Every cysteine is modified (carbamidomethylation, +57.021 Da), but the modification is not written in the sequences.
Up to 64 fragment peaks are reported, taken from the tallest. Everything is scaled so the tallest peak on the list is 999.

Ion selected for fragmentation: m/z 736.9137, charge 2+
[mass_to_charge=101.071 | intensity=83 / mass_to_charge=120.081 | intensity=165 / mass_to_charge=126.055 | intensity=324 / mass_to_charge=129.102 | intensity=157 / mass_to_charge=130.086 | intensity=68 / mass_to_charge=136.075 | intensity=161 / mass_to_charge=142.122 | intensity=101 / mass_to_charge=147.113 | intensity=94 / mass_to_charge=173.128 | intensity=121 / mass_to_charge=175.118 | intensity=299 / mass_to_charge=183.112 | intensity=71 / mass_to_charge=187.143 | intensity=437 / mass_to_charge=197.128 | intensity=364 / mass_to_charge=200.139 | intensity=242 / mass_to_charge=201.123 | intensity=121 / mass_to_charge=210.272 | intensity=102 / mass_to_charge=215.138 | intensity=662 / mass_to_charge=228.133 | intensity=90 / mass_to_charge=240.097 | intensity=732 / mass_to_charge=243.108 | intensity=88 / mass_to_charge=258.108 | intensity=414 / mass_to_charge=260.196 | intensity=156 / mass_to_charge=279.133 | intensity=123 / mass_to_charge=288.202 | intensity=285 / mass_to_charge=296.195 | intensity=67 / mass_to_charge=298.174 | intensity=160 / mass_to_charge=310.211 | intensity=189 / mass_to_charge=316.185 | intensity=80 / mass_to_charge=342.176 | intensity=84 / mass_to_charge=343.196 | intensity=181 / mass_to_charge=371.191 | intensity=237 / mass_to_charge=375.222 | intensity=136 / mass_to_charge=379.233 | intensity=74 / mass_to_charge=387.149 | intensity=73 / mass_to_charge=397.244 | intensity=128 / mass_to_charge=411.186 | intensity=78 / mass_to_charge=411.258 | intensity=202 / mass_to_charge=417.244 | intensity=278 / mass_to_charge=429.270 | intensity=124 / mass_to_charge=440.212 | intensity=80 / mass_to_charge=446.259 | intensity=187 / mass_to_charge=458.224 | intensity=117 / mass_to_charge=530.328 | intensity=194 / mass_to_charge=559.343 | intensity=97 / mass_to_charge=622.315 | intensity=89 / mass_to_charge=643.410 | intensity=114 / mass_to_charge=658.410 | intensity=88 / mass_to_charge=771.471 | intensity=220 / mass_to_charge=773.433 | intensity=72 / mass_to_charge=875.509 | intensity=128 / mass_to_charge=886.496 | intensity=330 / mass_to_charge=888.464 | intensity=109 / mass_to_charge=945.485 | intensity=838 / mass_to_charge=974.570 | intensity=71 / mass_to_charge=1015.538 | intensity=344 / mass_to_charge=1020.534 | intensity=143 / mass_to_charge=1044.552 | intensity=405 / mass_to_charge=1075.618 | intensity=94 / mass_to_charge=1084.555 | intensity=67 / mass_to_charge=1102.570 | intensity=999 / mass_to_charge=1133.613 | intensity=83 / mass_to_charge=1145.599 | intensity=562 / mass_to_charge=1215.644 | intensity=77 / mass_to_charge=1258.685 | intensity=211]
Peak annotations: y1 +K = 147.113; y2 +L = 260.196; y3 +D = 375.222; y4 +A = 446.259; y5 +L = 559.343; y6 +V = 658.410; y7 +D = 773.433; y8 +D = 888.464; y9 +G = 945.485; y10 +V = 1044.552; y11 +T = 1145.599; y12 +I = 1258.685; b2 +IT = 215.138; b4 +IT = 429.270; y1-H2O = 129.102; y1-NH3 = 130.086; b2-H2O = 197.128; b3-H2O = 310.211; b4-H2O = 411.258; a2 = 187.143; internal TIT-H2O = 298.174; internal TIT = 316.185; internal VGDD = 387.149
First choice: ITITVGDDVLADLK
Certainty: very high
PTMs: none
Precursor error: -0.4 ppm
Source protein: Epoxide hydrolase 1-like (LOC116306879, A0A6P8IZD5)
Position in protein: 309-322
Measured neutral mass: 1471.813 Da

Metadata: Biological source: Actinia fragacea. Conditions of this sample: material: nematocysts; extract: SDT buffer protein extract, trypsin digest. Digestion: trypsin. Analysis was carried out on Q Exactive HF.